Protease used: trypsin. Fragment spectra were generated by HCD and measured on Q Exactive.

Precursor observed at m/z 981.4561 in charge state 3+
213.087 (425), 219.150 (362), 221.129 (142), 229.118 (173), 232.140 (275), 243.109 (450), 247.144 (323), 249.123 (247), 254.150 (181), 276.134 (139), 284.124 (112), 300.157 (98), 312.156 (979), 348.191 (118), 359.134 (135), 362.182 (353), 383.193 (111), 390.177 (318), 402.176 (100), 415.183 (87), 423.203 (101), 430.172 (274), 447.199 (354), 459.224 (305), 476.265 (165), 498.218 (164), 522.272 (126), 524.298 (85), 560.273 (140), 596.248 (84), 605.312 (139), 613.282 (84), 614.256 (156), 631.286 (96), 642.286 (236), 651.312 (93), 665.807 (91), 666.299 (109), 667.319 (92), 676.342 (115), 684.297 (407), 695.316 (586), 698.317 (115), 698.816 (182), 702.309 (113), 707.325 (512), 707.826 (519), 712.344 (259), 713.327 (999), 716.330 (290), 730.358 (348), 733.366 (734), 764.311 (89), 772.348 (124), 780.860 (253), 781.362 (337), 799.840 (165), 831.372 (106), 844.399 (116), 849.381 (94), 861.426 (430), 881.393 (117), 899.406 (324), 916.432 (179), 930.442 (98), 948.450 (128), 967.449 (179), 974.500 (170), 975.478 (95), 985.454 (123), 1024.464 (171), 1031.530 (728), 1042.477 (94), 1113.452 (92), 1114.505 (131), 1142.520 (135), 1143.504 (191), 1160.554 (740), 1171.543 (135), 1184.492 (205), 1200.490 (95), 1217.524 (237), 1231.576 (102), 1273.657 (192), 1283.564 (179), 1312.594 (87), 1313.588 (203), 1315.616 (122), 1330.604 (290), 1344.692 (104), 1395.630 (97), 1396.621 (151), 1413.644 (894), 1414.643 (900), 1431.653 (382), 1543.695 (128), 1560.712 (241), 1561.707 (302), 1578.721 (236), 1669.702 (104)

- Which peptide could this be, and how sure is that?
  GFAFVEM[Oxidation]ADEAVEDAAIEGLQGAELMGR
Confidence: 0.99
Other contenders: nothing close

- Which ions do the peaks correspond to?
  232.140: y2, 476.265: y4, 605.312: y5, 676.342: y6, 733.366: y7, 861.426: y8, 974.500: y9, 1031.530: y10, 1273.657: y12, 1344.692: y13, 276.134: b3, 423.203: b4, 522.272: b5, 651.312: b6, 1113.452: b10, 1184.492: b11, 1283.564: b12, 1669.702: b16, 844.399: y8-NH3, 300.157: int EAV, 415.183: int DEAV

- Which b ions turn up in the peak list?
  b3, b4, b5, b6, b10, b11, b12 and b16.

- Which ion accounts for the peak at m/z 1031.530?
  The ion y10 gives the peak at m/z 1031.530; it corresponds to the last 10 residues (GLQGAELMGR), charge 1+.